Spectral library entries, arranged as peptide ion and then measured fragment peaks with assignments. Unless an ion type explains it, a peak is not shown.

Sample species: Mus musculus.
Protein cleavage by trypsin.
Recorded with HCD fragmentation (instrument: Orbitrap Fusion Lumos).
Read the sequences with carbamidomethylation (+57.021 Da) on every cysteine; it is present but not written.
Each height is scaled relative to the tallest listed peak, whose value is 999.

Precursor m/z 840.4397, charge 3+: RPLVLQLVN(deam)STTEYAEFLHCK
(175.118,134) "b3-H2O++"
(298.097,140) "int(HC)"
(307.143,327) "y2+"
(410.774,200) "b7++"
(444.203,536) "y3+"
(466.315,225) "b4+"
(557.285,184) "y4+"
(579.398,305) "b5+"
(704.352,195) "y5+"
(707.457,874) "b6+"
(743.334,999) "y12++"
(792.542,289) "a7+"
(820.540,667) "b7+"
(833.402,250) "y6+"
(891.609,235) "a8+"
(904.433,411) "y7+"
(919.609,499) "b8+"
(1034.638,311) "b9+"
(1067.502,342) "y8+"
(1297.587,159) "y10+"
(1398.616,163) "y11+"
(1600.703,167) "y13+"
Confidence: 98%